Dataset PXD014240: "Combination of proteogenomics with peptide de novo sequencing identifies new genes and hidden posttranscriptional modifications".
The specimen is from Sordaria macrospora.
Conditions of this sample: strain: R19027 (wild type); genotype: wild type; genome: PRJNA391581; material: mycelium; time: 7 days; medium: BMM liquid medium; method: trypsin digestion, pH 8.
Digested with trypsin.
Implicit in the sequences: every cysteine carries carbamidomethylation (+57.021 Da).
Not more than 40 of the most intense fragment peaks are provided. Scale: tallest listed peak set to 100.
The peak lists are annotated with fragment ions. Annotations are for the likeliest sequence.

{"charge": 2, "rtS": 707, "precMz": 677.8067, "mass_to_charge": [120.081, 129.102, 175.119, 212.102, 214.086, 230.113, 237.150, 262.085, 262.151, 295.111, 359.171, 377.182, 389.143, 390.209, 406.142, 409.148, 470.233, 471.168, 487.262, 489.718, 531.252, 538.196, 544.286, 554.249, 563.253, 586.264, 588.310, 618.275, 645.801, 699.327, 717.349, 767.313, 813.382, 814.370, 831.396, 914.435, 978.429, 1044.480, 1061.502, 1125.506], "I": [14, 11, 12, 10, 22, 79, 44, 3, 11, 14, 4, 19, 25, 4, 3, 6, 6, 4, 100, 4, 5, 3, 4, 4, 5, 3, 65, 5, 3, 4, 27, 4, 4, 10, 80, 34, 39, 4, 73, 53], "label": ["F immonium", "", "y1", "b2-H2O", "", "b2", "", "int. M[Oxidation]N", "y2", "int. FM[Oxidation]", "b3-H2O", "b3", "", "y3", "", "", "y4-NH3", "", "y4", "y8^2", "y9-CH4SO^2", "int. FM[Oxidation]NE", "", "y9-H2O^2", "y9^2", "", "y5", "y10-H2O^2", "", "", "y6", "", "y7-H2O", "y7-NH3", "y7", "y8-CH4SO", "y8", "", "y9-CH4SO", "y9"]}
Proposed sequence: TQFM[Oxidation]NETPQSR
P(correct): 99%
Mods: oxidation on M4
Chemical formula: C55H87N17O21S
Explained intensity: 83%
From protein: CMP/dCMP-type deaminase domain-containing protein (SMACR_02420, A0A8S8ZJE8)
Location: 97-107
Taxon: Sordaria macrospora
Neutral mass: 1353.599 Da